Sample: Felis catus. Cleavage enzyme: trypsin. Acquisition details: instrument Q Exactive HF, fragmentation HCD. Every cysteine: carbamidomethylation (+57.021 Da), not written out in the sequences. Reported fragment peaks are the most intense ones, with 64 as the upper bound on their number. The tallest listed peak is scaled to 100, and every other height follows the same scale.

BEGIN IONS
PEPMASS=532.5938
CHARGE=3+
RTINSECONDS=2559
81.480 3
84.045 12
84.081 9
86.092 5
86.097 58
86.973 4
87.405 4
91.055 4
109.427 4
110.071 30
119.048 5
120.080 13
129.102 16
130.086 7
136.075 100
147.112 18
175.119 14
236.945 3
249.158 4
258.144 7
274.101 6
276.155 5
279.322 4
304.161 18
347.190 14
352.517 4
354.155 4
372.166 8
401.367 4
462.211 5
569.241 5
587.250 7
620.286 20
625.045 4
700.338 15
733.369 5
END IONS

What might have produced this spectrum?
* AYHTNLYLSADAEK [confident]

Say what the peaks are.
136.075 immonium Y; 86.097 immonium L/I; 110.071 immonium H; 620.286 y6+; 147.112 y1+; 129.102 y1-H2O+; 700.338 b6+; 347.190 y3+; 84.045 immonium E-H2O; 84.081 immonium K-NH3; 372.166 b3+; 258.144 y2-H2O+; 130.086 y1-NH3+; 587.250 b5+; 274.101 internal SAD; 569.241 b5-H2O+; 733.369 y7+; 276.155 y2+; 354.155 b3-H2O+